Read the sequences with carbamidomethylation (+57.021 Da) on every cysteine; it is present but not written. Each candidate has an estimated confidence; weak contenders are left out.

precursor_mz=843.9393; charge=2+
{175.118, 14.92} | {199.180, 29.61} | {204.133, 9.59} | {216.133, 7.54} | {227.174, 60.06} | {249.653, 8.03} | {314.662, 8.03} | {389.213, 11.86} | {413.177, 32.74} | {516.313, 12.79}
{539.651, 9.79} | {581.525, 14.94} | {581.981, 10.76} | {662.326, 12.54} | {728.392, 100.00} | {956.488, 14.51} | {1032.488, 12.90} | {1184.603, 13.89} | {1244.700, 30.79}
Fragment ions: y1 +R = 175.118; y4 +LEV = 516.313; y6 +PD = 728.392; b2 +LL = 227.174; a2 = 199.180
Top candidate: LLFENNDIPDLEVR (prob. 0.90)
Elemental formula: C75H119N19O25
Intensity explained: 52%
Cleavages seen: 4 of 13
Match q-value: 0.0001
Source protein: Antiviral innate immune response effector IFIT1 (Ifit1, Q64282)
Residues: 25-38
Taxon: Mus musculus

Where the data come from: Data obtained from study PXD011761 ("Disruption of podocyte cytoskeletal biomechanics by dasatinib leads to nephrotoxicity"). The sample comes from Mus musculus. Recorded for this sample: strain: conditionally immortalized mouse podocyte line; material: differentiated podocytes (cultured cells); treatment: dasatinib; dose: 2 µM; time: 1 h treatment; extract: phosphotyrosine immunoprecipitation, in-gel trypsin digest. The digestion used trypsin. Source instrument: Q Exactive.